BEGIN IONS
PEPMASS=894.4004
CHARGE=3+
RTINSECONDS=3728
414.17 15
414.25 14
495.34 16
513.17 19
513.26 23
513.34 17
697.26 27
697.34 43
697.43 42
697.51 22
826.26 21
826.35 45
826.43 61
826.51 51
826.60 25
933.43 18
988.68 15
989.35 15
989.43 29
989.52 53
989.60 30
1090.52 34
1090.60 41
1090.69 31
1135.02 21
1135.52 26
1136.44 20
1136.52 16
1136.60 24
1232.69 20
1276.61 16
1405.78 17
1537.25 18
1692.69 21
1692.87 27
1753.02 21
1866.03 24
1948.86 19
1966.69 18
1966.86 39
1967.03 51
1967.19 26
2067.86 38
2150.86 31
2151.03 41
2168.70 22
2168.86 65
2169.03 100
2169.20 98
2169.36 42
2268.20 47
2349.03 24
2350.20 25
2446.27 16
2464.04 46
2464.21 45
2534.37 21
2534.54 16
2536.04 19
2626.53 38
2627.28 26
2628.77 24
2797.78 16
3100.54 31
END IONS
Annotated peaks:
| m/z | ion |
|---|---|
| 414.25 | b5 |
| 495.34 | b6-H2O or y8^2 |
| 513.26 | b6 |
| 697.34 | y6 |
| 826.43 | y7 |
| 933.43 | y18^2 |
| 988.68 | b11 |
| 989.52 | y8 |
| 1090.60 | y9 |
| 1232.69 | b25^2 |
| 1276.61 | y11 or b15 |
| 1405.78 | y12 or b16 |
| 1692.87 | b19 |
| 1866.03 | y18 |
| 1948.86 | y19-H2O |
| 1967.03 | y19 |
| 2067.86 | y20 |
| 2169.03 | y21 |
| 2268.20 | y22 |
| 2349.03 | y23-H2O |
| 2350.20 | y23-H2O+i |
| 2446.27 | b25-H2O |
| 2464.04 | b25 |
Leading candidate: TGGVVVTTTGDGGSSEGETYEAM(+15.99)NFAK (0.99)
Modified residues: oxidation on M23; Calculated monoisotopic mass: 2680.1810 Da; Error: -0.6 ppm; Share of listed intensity explained: 38%; Bonds covered: 11 of 26; Protein match: Pyruvate dehydrogenase E1 component subunit alpha (pdhA, A0AAE2EIG2); Position in protein: 156-182

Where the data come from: Organisms in this study: Mycoplasmoides genitalium G37 and Mycoplasma mycoides subsp. capri str. GM12. Sample details: strain: JCVI-Syn3A; material: membrane-enriched cell fraction; genotype: synthetic minimal genome; medium: SP4 medium with 3 mg/mL maltose; time: stationary phase; extract: trypsin/Lys-C digest, C18 cleanup. Enzymatic digestion was performed using trypsin. The spectra were recorded on LTQ Orbitrap Velos Pro. Low-resolution MS/MS; allow 0.5 m/z on fragment masses.